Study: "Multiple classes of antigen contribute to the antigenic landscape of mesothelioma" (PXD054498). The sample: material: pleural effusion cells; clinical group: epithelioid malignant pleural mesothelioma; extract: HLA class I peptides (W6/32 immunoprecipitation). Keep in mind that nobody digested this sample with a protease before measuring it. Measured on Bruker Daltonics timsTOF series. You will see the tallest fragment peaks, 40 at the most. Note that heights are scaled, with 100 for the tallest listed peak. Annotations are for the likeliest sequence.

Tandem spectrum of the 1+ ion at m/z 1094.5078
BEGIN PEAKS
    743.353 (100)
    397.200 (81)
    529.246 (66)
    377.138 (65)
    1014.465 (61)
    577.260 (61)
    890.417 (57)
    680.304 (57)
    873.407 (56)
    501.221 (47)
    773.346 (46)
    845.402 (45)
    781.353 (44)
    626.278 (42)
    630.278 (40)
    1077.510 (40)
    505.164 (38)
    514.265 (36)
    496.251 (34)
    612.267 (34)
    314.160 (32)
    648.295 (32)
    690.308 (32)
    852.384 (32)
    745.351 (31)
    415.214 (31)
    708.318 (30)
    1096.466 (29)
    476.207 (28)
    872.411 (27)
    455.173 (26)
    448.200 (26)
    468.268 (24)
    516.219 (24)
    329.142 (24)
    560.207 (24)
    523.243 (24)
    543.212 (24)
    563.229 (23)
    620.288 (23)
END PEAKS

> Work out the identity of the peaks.
ion	m/z
y(5)	680.304
y(6)	781.353
y(7)	852.384
b(3)	314.160
b(4)	415.214
b(7)	743.353
b(8)	890.417
y(4)-H2O	563.229
b(4)-H2O	397.200
b(8)-H2O	872.411
b(8)-NH3	873.407
precursor-NH3	1077.510
int VND	329.142
int NDF	377.138
int VNDF	476.207

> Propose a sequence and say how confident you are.
  LEATVNDFW [99%]

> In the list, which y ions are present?
y5, y6 and y7.

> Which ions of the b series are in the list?
b3, b4, b7 and b8.